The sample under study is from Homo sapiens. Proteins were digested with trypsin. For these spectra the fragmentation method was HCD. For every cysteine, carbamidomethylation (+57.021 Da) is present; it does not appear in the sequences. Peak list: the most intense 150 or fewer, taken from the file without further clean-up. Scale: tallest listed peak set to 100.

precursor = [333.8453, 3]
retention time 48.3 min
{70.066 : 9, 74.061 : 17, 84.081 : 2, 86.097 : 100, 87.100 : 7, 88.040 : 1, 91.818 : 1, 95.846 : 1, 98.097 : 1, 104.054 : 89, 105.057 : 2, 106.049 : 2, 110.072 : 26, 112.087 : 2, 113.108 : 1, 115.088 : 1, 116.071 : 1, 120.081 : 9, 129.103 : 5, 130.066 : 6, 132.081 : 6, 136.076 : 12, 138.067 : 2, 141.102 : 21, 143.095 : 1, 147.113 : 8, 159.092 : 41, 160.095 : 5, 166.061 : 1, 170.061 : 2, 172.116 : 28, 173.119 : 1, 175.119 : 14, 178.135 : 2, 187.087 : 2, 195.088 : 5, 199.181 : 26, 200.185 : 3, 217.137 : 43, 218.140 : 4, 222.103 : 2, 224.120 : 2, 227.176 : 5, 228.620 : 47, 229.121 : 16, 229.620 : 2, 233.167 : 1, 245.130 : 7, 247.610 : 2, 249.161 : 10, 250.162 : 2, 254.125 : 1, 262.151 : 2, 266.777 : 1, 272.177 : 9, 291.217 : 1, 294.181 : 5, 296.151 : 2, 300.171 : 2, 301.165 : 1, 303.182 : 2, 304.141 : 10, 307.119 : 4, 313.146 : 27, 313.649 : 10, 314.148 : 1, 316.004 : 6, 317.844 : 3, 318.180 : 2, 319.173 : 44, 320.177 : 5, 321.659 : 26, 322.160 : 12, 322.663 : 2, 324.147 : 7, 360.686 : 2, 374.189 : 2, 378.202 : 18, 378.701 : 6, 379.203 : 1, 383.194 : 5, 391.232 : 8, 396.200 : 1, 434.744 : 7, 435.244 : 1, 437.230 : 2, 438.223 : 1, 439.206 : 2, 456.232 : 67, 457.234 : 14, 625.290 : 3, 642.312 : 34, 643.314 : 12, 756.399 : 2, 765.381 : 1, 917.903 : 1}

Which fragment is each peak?
175.119 is y1+ +R, 262.151 is y2+ +S, 319.173 is y3+ +G, 456.232 is y4+ +H, 228.620 is y4++, 642.312 is y5+ +W, 321.659 is y5++, 378.202 is y6++ +L, 434.744 is y7++ +L, 245.130 is b2+ +ML, 301.165 is y3-H2O+, 438.223 is y4-H2O+, 439.206 is y4-NH3+, 625.290 is y5-NH3+, 313.146 is y5-NH3++, 360.686 is b6-H2O++, 217.137 is a2+, 195.088 is int(HG), 199.181 is int(LL-CO), 227.176 is int(LL), 272.177 is int(LW-CO), 296.151 is int(WH-CO), 300.171 is int(LW), 324.147 is int(WH), 437.230 is int(LWH), 86.097 is L/I immonium, 104.054 is M immonium, 110.072 is H immonium, 112.087 is R-NH3 immonium, 159.092 is W immonium, 87.100 is L/I immonium iso1, 105.057 is M immonium iso1, 160.095 is W immonium iso1, 200.185 is int(LL-CO) iso1, 218.140 is a2+ iso1, 229.121 is y4++ iso1, 229.620 is y4++ iso2, 313.649 is y5-NH3++ iso1, 314.148 is y5-NH3++ iso2, 320.177 is y3+ iso1, 322.160 is y5++ iso1, 322.663 is y5++ iso2, 378.701 is y6++ iso1, 379.203 is y6++ iso2, 435.244 is y7++ iso1, 457.234 is y4+ iso1, 643.314 is y5+ iso1

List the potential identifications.
MLLWHGSR [99%]

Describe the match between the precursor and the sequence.
Calculated m/z: 333.8446; error: +2.1 ppm.

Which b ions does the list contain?
b2.